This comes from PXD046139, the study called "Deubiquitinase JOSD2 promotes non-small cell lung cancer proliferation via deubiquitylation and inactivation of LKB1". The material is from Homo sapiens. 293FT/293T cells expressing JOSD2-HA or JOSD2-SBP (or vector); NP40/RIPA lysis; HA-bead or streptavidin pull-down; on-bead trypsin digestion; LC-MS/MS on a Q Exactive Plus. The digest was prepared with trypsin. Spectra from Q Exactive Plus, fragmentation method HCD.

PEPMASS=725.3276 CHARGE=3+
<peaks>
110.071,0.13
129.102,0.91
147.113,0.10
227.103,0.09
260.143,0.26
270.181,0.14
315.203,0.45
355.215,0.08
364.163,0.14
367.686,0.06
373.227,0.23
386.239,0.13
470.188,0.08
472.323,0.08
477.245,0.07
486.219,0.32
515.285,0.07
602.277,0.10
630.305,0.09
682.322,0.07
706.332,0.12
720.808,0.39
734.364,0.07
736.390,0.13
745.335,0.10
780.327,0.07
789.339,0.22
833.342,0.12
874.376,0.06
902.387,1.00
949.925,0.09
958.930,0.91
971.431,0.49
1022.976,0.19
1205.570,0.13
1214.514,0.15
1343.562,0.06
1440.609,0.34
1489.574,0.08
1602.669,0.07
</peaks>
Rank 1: none found
Measured neutral mass: 2172.961 Da